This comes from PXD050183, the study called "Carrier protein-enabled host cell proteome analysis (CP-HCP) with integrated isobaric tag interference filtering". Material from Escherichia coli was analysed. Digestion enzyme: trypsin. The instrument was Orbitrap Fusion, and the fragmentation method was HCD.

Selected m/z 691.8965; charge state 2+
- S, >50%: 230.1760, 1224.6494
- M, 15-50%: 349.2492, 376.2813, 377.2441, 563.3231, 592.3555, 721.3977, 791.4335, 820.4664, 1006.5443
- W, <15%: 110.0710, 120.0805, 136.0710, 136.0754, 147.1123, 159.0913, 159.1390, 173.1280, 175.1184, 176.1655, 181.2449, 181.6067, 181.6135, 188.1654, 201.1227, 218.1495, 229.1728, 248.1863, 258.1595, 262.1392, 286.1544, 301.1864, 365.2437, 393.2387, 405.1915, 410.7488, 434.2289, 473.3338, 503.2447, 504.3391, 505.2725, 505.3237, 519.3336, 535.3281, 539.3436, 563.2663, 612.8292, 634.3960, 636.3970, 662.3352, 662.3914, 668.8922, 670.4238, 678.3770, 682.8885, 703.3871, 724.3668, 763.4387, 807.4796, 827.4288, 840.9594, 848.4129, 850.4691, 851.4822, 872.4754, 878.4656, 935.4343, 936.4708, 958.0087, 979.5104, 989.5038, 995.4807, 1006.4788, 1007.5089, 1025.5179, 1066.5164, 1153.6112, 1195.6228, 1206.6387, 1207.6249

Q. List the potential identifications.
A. (tmt)-FWVESEK(tmt)
Match probability: 99%

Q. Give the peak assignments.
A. imm. F 120.08; imm. W 159.09; int(WV-CO) 258.16; int(WV) 286.15; a1 349.25; y1 376.28; b1 377.24; y2 505.32; a2 535.33; b2 563.32; y3 592.36; a3 634.40; b3 662.39; prec-H2O^2+ 682.89; y4-H2O 703.39; y4 721.40; a4 763.44; b4 791.43; y5 820.47; a5 850.47; b5 878.47; a6 979.51; b6-H2O 989.50; y6 1006.54; b6 1007.51